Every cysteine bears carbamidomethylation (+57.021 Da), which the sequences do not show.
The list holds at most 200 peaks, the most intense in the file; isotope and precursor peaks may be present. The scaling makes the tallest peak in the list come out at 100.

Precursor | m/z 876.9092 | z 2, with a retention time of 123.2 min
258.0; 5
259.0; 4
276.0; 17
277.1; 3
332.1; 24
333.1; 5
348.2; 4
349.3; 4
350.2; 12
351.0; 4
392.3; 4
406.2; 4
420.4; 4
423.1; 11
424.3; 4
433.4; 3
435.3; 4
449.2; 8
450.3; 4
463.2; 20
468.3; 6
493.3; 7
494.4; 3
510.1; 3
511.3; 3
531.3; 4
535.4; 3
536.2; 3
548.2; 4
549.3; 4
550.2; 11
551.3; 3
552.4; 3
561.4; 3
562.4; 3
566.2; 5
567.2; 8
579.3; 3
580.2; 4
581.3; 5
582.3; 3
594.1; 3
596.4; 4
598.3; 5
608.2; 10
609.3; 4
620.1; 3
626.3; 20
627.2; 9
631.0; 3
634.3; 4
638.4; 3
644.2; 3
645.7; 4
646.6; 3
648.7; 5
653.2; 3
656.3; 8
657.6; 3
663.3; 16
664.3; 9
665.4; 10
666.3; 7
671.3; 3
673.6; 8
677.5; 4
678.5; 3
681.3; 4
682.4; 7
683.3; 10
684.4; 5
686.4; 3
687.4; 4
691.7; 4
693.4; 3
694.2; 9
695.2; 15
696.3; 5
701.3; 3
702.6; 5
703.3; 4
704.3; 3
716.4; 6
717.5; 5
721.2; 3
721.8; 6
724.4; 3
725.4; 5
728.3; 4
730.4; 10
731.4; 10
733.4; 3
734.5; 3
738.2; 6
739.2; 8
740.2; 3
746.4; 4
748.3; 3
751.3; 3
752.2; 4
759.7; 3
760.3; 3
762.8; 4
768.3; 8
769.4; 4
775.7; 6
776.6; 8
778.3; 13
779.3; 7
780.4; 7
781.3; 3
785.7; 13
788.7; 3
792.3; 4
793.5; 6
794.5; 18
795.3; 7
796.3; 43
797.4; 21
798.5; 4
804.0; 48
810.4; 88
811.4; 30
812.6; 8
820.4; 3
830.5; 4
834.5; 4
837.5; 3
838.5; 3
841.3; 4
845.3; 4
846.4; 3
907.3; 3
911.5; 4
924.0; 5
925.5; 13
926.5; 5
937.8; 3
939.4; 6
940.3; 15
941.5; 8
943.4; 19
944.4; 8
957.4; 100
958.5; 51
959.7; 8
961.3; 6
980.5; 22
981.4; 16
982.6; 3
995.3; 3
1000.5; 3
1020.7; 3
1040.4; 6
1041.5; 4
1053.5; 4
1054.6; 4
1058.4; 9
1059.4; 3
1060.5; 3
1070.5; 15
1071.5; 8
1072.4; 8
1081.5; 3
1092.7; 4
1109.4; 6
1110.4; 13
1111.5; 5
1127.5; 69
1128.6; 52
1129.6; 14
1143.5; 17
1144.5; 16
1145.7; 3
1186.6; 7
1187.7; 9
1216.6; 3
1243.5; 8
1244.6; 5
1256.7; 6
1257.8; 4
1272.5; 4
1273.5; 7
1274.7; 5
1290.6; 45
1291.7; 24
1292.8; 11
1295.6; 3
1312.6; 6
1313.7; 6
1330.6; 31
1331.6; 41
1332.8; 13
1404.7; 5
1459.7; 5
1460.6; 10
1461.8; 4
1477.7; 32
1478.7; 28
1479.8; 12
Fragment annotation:
| m/z | ion |
|---|---|
| 957.4 | y8 |
| 810.4 | y7 |
| 1127.5 | y10 |
| 1128.6 | y10 M+1 |
| 958.5 | y8 M+1 |
| 1290.6 | y11 |
| 796.3 | b7 |
| 1477.7 | b13 |
| 1330.6 | b12 |
| 811.4 | y7 M+1 |
| 1478.7 | b13 M+1 |
| 1291.7 | y11 M+1 |
| 332.1 | b3-H2O |
| 797.4 | b7 M+1 |
| 626.3 | b5 |
| 463.2 | b4 |
| 943.4 | b8 |
| 276.0 | y2 |
| 695.2 | y6 |
| 1070.5 | y9 |
| 925.5 | b8-H2O |
| 778.3 | b7-H2O |
| 350.2 | b3 |
| 423.1 | y3 |
| 550.2 | y5-NH3 |
| 683.3 | b6 |
| 608.2 | b5-H2O |
| 665.4 | b6-H2O |
| 1460.6 | b13-NH3 |
| 627.2 | b5 M+1 |
| 1058.4 | b9 |
| 944.4 | b8 M+1 |
| 1071.5 | y9 M+1 |
| 567.2 | y5 |
| 1186.6 | b10 |
| 779.3 | b7-H2O M+1 |
| 1273.5 | y11-NH3 |
| 1312.6 | b12-H2O |
| 939.4 | y8-H2O |
| 684.4 | b6 M+1 |
| 926.5 | b8-H2O M+1 |
| 696.3 | y6 M+1 |
| 1274.7 | y11-NH3 M+1 |
| 1461.8 | b13-NH3 M+1 |
| 792.3 | y7-H2O |
| 424.3 | y3 M+1 |
| 609.3 | b5-H2O M+1 |
| 1272.5 | y11-H2O |
| 1053.5 | y9-NH3 |
| 1059.4 | b9 M+1 |
| 551.3 | y5-NH3 M+1 |
| 510.1 | y4 |
Candidate: DSFLYGLFDKGSFQE
Est. probability: 99%
Molecular formula: C82H113N17O26; Monoisotopic mass: 1751.8043 Da; Error: -0.2 ppm; Matched intensity: 52%; Cleavages seen: 11 of 14; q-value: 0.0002; Protein match: Acetyl-CoA carboxylase (cut6, P78820); Location: 1894-1908; Protein's organism: Schizosaccharomyces pombe; Stretches of unproven order: D1-F3, Q14-E15

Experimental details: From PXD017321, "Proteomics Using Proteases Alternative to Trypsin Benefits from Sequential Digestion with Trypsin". This one is from Schizosaccharomyces pombe OY26. Sample details: strain: oy26; material: whole cell lysate; extract: in-gel digest with GluC. Protease for the digest: Glu-C. Fragmentation: CID; instrument: LTQ Orbitrap Elite. MS2 resolution: low (0.5 m/z tolerance).